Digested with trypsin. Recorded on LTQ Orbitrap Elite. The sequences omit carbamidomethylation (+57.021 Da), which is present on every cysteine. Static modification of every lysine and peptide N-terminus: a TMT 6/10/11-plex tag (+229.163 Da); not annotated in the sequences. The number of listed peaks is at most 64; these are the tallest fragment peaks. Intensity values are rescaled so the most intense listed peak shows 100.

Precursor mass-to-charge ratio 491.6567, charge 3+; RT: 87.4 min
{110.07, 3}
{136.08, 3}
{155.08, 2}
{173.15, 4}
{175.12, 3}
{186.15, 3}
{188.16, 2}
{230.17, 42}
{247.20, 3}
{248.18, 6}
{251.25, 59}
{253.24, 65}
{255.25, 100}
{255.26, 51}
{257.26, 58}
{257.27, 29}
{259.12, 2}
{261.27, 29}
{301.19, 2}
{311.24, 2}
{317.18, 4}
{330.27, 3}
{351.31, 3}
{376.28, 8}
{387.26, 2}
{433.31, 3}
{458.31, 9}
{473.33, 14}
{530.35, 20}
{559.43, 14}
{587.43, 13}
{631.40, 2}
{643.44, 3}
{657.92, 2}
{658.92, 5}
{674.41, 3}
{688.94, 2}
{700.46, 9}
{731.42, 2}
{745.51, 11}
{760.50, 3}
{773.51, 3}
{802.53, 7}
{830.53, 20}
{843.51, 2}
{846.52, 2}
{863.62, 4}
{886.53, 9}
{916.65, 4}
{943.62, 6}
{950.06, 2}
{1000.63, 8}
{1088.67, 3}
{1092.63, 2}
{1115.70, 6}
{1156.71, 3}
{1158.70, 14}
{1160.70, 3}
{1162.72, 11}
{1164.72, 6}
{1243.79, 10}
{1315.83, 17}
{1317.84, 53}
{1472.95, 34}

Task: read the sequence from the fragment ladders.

Precursor m/z 491.6567 at 3+ works out to 1471.948 Da neutral mass.

y fragments, read from the C-terminus, starting with one water and one proton (19.018):
y1 376.28: +357.26 = K(+229.16)
y2 473.33: +97.05 = P
y3 530.35: +57.02 = G
y4 643.44: +113.09 = L/I
y5 700.46: +57.02 = G
y6 886.53: +186.07 = W
MH+ minus the last y ion: 586.43 = K(+229.16) with the terminal +229.16

Here is the b series, read from the N-terminus and starting from a proton (1.007):
b1 587.43: +586.42 = K(+229.16) with the terminal +229.16
b2 773.51: +186.08 = W
b3 830.53: +57.02 = G
b4 943.62: +113.09 = L/I
b5 1000.63: +57.01 = G
The gap from the last b ion to the whole peptide (MH+, less water) is 454.31, which corresponds to maybe K(+229.16) + P; order not shown

Calculated mass 1471.948 Da; matched peptide KWGLGPK. The steps do not tell L from I, so the letters chosen there are not shown by the ladders.

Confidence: 99%
Ion assignments:
230.17,whole tag
376.28,y1
387.26,b2++
473.33,y2
530.35,y3
559.43,a1
587.43,b1
643.44,y4
700.46,y5
745.51,a2
773.51,b2
802.53,a3
830.53,b3
886.53,y6
943.62,b4
1000.63,b5
1472.95,p